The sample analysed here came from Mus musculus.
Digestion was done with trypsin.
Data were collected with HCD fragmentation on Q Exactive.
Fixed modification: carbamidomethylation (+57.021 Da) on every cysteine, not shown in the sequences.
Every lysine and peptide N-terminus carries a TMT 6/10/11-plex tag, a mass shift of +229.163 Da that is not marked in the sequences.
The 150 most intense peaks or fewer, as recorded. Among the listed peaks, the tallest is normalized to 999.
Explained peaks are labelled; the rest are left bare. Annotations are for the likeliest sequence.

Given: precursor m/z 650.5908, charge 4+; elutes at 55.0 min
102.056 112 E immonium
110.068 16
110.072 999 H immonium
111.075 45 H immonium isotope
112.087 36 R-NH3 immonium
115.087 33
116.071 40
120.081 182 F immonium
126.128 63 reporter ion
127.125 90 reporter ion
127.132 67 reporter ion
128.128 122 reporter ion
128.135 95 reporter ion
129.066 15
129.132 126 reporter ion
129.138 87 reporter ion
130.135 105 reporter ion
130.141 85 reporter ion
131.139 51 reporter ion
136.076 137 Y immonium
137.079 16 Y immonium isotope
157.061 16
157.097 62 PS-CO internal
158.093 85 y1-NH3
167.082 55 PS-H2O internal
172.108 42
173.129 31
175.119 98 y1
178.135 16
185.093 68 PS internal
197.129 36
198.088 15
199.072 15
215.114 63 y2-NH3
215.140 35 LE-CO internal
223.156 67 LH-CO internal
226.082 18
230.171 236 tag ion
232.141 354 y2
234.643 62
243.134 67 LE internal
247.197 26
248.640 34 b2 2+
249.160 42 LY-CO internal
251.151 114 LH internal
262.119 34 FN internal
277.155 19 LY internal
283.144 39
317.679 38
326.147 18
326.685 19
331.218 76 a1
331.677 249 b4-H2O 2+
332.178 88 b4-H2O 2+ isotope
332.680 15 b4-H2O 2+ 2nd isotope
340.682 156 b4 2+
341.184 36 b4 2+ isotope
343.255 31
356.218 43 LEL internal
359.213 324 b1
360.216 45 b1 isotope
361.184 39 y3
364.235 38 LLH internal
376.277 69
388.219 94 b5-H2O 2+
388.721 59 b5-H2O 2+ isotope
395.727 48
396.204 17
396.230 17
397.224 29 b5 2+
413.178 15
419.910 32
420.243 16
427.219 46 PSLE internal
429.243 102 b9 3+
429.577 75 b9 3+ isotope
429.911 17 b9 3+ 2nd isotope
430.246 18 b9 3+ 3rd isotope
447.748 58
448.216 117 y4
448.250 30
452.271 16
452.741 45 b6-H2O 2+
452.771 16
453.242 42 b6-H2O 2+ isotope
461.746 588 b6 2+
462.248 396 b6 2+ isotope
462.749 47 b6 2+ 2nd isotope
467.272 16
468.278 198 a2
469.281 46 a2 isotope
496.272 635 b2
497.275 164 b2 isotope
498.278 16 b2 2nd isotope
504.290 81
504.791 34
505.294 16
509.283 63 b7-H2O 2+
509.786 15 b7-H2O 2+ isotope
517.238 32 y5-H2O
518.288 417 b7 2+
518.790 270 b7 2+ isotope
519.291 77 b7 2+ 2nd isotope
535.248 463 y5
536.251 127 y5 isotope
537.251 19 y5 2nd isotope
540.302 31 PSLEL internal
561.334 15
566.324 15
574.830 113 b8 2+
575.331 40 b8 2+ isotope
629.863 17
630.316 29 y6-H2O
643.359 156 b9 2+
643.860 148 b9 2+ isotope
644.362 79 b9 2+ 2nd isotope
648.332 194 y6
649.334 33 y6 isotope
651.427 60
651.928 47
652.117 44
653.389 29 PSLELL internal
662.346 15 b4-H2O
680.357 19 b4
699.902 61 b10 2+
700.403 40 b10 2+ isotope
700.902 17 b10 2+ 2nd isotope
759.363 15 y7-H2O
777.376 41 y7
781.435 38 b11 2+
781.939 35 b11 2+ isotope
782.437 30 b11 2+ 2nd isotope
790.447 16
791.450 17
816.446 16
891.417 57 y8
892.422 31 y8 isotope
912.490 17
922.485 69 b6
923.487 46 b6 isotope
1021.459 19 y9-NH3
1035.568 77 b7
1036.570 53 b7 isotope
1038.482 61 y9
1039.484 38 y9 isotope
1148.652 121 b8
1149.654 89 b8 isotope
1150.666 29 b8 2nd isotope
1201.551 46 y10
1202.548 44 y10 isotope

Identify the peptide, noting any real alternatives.
1) EHPSLELLHLYFNELSSEGR	99%

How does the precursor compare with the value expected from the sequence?
m/z (calc) = 650.5893; error = +2.3 ppm.